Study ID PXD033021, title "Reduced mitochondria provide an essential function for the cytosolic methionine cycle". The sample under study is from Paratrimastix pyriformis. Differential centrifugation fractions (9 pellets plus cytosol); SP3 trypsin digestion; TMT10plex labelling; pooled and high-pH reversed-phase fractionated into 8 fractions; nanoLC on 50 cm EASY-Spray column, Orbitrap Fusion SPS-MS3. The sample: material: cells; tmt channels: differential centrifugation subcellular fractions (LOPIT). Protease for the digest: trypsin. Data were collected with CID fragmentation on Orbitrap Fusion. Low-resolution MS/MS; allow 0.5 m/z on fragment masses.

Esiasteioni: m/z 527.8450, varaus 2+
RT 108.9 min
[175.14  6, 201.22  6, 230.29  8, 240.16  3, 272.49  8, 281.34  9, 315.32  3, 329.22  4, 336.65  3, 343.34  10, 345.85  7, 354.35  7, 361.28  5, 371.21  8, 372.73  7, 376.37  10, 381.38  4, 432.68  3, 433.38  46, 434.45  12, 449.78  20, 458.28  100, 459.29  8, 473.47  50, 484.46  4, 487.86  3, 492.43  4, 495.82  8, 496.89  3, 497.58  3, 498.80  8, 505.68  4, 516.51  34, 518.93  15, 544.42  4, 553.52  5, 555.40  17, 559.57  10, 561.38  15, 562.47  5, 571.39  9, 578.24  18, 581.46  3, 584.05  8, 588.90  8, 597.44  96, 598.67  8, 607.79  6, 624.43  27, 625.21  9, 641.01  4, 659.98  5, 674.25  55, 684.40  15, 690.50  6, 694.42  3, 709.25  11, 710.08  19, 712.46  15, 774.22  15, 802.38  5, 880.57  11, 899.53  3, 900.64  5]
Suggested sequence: [TMT6plex]-LDIPLVR, 0.55; or [TMT6plex]-LDILPVR, 0.25
Two adjacent residues could be the other way round.
Measured neutral mass: 1053.675 Da
Peak assignments for the leading candidate:
175.14,y1
484.46,y4
597.44,y5
712.46,y6
343.34,b1
458.28,b2
571.39,b3
880.57,b6
694.42,y6-H2O
553.52,b3-H2O
315.32,a1
518.93,prec-H2O++
459.29,b2 isotope